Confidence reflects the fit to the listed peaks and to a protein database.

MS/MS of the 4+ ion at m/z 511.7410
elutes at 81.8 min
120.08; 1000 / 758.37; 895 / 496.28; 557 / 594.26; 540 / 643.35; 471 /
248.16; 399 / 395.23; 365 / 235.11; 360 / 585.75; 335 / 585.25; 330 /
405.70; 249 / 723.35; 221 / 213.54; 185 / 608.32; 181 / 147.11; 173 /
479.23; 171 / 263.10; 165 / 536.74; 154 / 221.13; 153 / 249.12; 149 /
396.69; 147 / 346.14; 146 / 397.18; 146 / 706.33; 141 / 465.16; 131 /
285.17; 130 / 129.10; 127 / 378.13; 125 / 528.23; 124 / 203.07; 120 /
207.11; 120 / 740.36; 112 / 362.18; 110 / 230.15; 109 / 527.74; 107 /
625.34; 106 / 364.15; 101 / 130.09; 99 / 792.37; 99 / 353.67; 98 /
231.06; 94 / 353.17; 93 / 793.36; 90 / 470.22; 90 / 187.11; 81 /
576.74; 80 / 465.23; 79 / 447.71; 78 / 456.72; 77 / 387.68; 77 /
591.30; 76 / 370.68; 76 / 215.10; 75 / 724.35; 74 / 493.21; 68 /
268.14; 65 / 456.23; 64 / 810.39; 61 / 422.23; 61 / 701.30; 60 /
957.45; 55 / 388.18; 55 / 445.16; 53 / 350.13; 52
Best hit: QRHSVDSFDDVDFTFTK 99%
Modified residues: none; Formula: C90H130N24O31; Monoisotopic mass: 2042.9334 Da; Mass error: +0.7 ppm; Intensity explained: 93%; Backbone bonds with an ion: 14 of 16; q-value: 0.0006; Peptide ends: one end was not made by the enzyme
Ion assignments: immonium F (120.08) | y6+ (758.37) | y4+ (496.28) | b10++ (594.26) | y5+ (643.35) | y2+ (248.16) | y3+ (395.23) | int(SF) (235.11) | b10-NH3++ (585.75) | b10-H2O++ (585.25) | b7++ (405.70) | b6+ (723.35) | b5+ (608.32) | y1+ (147.11) | b8++ (479.23) | int(FD) (263.10) | b9++ (536.74) | int(FT-CO) (221.13) | int(FT) (249.12) | b7-H2O++ (396.69) | int(DFT-H2O) (346.14) | b7-NH3++ (397.18) | b6-NH3+ (706.33) | int(DSFD) (465.16) | b2+ (285.17) | y1-H2O+ (129.10) | int(FDD) (378.13) | b9-NH3++ (528.23) | int(DS) (203.07) | int(SF-CO) (207.11) | y6-H2O+ (740.36) | b6++ (362.18) | y2-H2O+ (230.15) | b9-H2O++ (527.74) | y5-H2O+ (625.34) | int(DFT) (364.15) | y1-NH3+ (130.09) | b7-H2O+ (792.37) | b6-NH3++ (353.67) | int(DD) (231.06) | b6-H2O++ (353.17) | b7-NH3+ (793.36) | b8-H2O++ (470.22) | int(SV) (187.11) | b5-NH3+ (591.30) | y6-H2O++ (370.68) | int(VD) (215.10) | b2-NH3+ (268.14) | b7+ (810.39) | b3+ (422.23) | b12++ (701.30) | b8+ (957.45) | int(DDVD) (445.16) | int(DSF) (350.13)

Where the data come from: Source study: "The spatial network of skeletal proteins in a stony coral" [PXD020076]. Species of origin: Stylophora pistillata. Experimental condition: material: skeleton (cleaned skeletal powder); treatment: BS3 cross-linking; extract: EDTA-soluble skeletal organic matrix. Digested with trypsin. The measurements were made on Q Exactive HF.